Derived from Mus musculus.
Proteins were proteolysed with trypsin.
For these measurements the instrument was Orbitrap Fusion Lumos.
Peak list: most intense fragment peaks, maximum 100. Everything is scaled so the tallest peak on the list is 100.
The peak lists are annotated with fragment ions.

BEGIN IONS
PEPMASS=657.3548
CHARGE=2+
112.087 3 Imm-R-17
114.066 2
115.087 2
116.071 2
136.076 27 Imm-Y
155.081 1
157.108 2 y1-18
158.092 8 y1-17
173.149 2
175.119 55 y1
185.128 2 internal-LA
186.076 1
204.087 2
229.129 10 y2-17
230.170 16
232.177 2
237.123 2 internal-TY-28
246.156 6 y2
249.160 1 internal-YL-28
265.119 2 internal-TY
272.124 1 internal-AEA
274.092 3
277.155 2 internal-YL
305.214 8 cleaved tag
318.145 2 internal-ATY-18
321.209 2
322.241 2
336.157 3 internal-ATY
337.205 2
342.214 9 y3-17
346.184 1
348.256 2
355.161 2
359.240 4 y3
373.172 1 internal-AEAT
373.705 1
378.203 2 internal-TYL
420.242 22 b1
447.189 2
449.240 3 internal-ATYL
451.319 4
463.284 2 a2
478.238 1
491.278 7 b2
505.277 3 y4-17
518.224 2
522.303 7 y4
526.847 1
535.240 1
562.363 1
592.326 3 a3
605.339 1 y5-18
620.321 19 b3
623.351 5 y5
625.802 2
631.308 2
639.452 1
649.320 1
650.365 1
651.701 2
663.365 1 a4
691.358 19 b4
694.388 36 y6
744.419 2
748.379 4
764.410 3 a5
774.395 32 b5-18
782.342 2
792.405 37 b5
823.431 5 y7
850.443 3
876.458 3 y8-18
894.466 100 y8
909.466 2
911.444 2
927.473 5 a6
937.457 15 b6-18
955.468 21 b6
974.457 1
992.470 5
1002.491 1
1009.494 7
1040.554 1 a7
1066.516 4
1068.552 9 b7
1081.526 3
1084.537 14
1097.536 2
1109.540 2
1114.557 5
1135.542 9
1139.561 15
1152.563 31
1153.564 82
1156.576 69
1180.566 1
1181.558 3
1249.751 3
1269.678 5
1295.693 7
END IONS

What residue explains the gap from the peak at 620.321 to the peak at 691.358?
Delta = 71.037; match: alanine (A) (residue mass 71.037).

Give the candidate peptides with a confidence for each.
(tmtpro)-DAEATYLAR
Confidence: 0.99
Alternatives: none found

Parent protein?
Keratin, type I cytoskeletal 19 (Krt19, P19001), residues 269 to 277.

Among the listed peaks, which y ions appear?
y1, y2, y3, y4, y5, y6, y7 and y8.

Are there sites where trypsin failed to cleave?
Zero missed sites.